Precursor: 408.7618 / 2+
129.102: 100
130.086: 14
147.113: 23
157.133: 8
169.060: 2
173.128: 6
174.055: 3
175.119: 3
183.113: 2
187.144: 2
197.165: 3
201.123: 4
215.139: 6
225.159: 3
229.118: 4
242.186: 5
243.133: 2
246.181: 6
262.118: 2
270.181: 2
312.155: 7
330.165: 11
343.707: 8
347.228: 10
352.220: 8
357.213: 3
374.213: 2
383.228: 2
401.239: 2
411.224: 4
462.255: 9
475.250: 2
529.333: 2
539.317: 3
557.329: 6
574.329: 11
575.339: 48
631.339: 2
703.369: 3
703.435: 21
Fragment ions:
147.113  y1
246.181  y2
347.228  y3
462.255  y4
575.339  y5
703.435  y6
352.220  y6(2+)
242.186  b2
129.102  y1-H2O
130.086  y1-NH3
557.329  y5-H2O
343.707  y6-NH3(2+)
225.159  b2-NH3
173.128  internal-TV-CO
183.113  internal-TV-H2O
201.123  internal-TV
229.118  internal-LD
312.155  internal-LDT-H2O
330.165  internal-LDT
357.213  internal-KLD
Peptide matches:
1) LKLDTVK (prob. 99%)
Modified residues: none | Molecular formula: C37H69N9O11 | Calculated monoisotopic mass: 815.5117 Da | Explained intensity: 81% | Cleavages seen: 6 of 6 | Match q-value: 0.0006 | Measured neutral mass: 815.509 Da | Residues the ladder does not order: none

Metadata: The sample was sourced from Marchantia polymorpha. The digest was prepared with trypsin. The measurements used Orbitrap Exploris 480 as the mass spectrometer and HCD for fragmentation.